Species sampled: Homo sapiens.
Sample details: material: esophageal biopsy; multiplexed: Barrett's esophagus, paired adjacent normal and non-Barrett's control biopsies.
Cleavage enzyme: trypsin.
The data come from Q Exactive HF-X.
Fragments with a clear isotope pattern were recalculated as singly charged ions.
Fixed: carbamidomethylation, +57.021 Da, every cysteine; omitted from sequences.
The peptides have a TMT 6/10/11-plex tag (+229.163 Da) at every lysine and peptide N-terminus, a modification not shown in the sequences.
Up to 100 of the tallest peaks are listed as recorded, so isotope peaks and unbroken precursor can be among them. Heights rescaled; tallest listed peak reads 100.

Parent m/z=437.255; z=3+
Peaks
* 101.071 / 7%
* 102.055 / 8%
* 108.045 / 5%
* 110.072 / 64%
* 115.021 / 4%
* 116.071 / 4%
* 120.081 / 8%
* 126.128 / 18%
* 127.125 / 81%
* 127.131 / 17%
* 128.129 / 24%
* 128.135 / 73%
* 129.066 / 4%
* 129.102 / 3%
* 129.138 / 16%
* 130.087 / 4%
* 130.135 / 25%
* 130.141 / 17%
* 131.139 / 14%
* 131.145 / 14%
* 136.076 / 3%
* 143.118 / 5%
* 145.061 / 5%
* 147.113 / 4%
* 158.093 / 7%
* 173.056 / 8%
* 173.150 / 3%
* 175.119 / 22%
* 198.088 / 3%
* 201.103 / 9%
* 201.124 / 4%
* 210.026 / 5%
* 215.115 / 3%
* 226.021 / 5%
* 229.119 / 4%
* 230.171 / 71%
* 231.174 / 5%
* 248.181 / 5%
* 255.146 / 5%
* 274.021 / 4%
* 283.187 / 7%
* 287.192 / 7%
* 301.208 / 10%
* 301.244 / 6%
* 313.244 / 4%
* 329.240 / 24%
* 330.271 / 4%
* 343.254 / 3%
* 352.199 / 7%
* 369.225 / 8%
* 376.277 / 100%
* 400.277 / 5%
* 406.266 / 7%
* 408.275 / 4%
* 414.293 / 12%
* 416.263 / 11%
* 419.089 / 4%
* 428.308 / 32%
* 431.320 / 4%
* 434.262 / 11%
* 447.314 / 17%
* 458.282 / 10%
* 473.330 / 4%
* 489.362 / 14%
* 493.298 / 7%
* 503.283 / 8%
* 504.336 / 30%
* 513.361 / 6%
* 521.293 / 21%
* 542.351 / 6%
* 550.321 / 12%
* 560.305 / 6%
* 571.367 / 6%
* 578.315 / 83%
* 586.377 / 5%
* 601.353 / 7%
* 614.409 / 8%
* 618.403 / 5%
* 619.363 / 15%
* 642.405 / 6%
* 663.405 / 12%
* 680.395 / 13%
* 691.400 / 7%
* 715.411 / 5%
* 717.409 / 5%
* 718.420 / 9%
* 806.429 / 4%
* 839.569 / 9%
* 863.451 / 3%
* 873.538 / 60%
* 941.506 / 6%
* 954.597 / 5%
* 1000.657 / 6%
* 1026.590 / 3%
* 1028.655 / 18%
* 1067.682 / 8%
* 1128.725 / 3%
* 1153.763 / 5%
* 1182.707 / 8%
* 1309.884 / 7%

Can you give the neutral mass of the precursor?
Take the m/z, subtract 1.00728, multiply what remains by 3, and you get 1308.743 Da.

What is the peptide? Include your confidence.
GFSGLDGAK
Posterior probability: 0.99

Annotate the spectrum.
376.28	y1
447.31	y2
504.34	y3
619.36	y4
287.19	b1
434.26	b2
521.29	b3
578.32	b4
691.40	b5
806.43	b6
863.45	b7
601.35	y4-H2O
503.28	b3-H2O
560.31	b4-H2O
406.27	a2
493.30	a3
550.32	a4
663.41	a5
120.08	F immonium
230.17	tag ion
126.13	tag reporter
127.13	tag reporter
127.13	tag reporter
128.13	tag reporter
128.14	tag reporter
129.14	tag reporter
130.14	tag reporter
130.14	tag reporter
131.14	tag reporter
131.15	tag reporter
231.17	tag ion 13C

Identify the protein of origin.
Collagen alpha-1(I) chain (COL1A1, P02452), residues 269 to 277.

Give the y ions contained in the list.
y1, y2, y3 and y4.

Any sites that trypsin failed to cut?
No missed cleavages.

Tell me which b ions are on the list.
b1, b2, b3, b4, b5, b6 and b7.